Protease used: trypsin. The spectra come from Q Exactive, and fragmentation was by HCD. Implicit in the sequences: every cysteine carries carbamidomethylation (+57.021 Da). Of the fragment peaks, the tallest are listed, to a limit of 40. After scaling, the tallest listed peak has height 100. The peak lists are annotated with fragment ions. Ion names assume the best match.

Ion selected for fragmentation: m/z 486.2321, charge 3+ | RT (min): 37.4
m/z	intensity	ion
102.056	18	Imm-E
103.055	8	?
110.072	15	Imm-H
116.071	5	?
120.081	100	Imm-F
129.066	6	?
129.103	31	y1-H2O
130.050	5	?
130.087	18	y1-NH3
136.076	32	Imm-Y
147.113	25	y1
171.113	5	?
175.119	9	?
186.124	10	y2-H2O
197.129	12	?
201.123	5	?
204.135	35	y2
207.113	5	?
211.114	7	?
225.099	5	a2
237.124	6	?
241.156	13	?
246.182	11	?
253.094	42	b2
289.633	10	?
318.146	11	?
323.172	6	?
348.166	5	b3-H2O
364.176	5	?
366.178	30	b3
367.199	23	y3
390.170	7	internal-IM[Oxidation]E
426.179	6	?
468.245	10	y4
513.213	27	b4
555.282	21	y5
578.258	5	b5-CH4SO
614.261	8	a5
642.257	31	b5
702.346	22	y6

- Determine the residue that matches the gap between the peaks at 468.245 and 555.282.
  Gap: 87.037 | Match: serine (S) | Residue mass: 87.032

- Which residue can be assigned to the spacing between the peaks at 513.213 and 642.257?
  With a residue mass of 129.043, glutamate (E) matches the gap of 129.044.

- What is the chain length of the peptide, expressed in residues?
  Number of residues: 12.

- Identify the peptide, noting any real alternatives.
  1. DHIM[Oxidation]EIFSTYGK, confident

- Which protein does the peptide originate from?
  RNA-binding protein with serine-rich domain 1 (RNPS1, Q15287), residues 175 to 186.

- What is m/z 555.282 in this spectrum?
  The ion observed at m/z 555.282 is y5. It represents the last 5 residues (STYGK), charge 1+.

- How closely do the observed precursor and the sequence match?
  With a calculated m/z of 486.2307, the error comes to +2.8 ppm.

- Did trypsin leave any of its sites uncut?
  Missed cleavages: none.